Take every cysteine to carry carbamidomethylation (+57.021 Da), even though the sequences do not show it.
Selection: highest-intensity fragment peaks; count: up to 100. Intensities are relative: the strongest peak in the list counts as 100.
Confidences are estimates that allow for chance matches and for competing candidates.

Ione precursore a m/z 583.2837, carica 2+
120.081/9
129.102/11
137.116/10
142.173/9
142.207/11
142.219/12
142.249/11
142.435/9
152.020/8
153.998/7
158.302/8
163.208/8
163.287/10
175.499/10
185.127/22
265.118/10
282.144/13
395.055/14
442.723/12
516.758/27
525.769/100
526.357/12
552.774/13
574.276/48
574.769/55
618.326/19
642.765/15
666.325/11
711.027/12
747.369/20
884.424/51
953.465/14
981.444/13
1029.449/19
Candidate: DR[+10.0083]HEASGFAR[+10.0083] - very strong, 99%
Mass error: -0.9 ppm
Intensity explained: 63%
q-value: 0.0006
Protein's organism: Homo sapiens
Precursor neutral mass: 1164.553 Da
Residues whose order the peaks leave open: A5-A9
Fragment matches: 120.081 -> imm F | 185.127 -> y_1 | 265.118 -> b_2-NH3 | 282.144 -> b_2 | 442.723 -> y_8++ | 516.758 -> y_9-H2O++ | 525.769 -> y_9++ | 574.276 -> p-H2O++ | 574.769 -> p-NH3++ | 618.326 -> y_6 | 747.369 -> y_7 | 884.424 -> y_8 | 981.444 -> b_9

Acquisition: Source species: Homo sapiens. The study captures proteins bound to CGG repeat RNA inside cells to find regulators of repeat-associated non-AUG (RAN) translation in FXTAS. HEK293T cells were SILAC-labelled, with light cells expressing a PP7-tagged AUG-nLuc control RNA, medium cells a CGG100 repeat RNA and heavy cells a GGGGCC70 repeat RNA. Tagged RNAs were pulled down via FLAG-tagged PP7 coat protein under basal conditions or after thapsigargin-induced stress, in two independent experiments. Recorded for this sample: strain: HEK293T; material: cells; extract: FLAG pull-down of PP7-tagged RNA. Peptides were produced with trypsin as the protease. Instrument and fragmentation method: Orbitrap Fusion, HCD.